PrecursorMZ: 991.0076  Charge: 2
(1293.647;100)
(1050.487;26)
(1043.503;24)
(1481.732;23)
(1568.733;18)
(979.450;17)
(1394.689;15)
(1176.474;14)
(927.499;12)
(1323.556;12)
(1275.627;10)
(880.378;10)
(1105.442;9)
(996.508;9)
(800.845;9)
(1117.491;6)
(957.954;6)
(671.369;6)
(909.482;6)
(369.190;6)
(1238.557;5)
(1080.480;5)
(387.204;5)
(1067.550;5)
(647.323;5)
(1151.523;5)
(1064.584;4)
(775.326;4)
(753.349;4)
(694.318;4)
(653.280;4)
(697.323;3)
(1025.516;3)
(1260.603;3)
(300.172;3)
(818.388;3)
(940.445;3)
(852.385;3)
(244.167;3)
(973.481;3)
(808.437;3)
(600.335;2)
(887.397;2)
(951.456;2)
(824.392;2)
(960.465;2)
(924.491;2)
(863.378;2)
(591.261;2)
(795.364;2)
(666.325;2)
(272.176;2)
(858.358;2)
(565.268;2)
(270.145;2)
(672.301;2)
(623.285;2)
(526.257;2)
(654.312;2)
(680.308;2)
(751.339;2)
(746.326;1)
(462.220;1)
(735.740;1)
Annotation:
| m/z | ion |
|---|---|
| 244.167 | y2 |
| 272.176 | a2 |
| 300.172 | b2 |
| 369.190 | b3-H2O |
| 387.204 | b3 |
| 600.335 | y6 |
| 647.323 | y13 2+ |
| 671.369 | y7 |
| 808.437 | y8 |
| 909.482 | y9 |
| 996.508 | y10 |
| 1067.550 | y11 |
| 1275.627 | y13-H2O |
| 1293.647 | y13 |
| 1394.689 | y14 |
| 1481.732 | y15 |
Plausible peptides:
* LWSLSTPEASTHAGEVAPK	0.99
Monoisotopic mass: 1979.9953 Da
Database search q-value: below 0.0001
Observed mass: 1980.001 Da

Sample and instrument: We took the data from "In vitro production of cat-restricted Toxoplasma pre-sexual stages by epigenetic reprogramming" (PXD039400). Species in the dataset: Homo sapiens and Toxoplasma gondii RH. Sample details: strain: RH AP2XII-1 mAID / AP2XI-2 mAID; material: infected human foreskin fibroblast cells; genotype: AP2XII-1 and AP2XI-2 conditional double knockdown (auxin-inducible degron); treatment: indole-3-acetic acid (AP2 depletion); time: 48 h; medium: DMEM with 10% fetal bovine serum. The protein sample was treated with trypsin for digestion. Note that the instrument was Q Exactive HF.